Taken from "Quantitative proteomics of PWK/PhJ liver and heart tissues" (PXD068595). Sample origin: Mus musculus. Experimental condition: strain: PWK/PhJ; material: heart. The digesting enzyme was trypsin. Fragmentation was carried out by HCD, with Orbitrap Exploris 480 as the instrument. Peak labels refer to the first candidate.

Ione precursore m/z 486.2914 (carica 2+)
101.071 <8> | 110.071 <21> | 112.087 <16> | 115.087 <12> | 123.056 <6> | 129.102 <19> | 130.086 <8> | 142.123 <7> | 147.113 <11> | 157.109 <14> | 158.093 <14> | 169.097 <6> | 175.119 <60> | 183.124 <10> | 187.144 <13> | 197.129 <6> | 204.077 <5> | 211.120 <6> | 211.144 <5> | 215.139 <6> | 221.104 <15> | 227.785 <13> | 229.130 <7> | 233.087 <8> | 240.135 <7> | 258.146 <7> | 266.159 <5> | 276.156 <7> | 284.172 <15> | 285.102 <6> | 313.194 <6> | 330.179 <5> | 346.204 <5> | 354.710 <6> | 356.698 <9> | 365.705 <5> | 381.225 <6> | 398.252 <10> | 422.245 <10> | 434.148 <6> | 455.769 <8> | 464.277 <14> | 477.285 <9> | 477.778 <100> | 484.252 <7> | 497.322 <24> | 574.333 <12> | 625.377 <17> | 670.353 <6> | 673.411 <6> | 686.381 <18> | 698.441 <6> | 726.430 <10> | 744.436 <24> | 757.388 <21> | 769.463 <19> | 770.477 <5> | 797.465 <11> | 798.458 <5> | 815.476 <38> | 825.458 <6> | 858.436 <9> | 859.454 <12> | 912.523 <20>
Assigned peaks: 175.12 y1; 574.33 y5; 744.44 y7; 815.48 y8; 398.25 b4; 497.32 b5; 625.38 b6; 313.19 b6(2+); 726.43 b7; 797.47 b8; 157.11 y1-H2O; 158.09 y1-NH3; 229.13 y2-NH3; 330.18 y3-NH3; 798.46 y8-NH3; 211.12 b2-NH3; 381.23 b4-NH3; 354.71 b7-H2O(2+); 477.29 parent-H2O(2+); 477.78 parent-NH3(2+); 101.07 immonium Q; 112.09 immonium R-NH3
Rank 1: RAAVVQTAR (prob. 99%)
Modifications: none
Molecular formula: C40H74N16O12
Precursor error: +1.1 ppm
Backbone bonds with an ion: 7 of 8
Protein match: Protein unc-45 homolog B (Unc45b, Q8CGY6)
Location: 907-915
Species: Mus musculus
Order taken from the database: A3-V4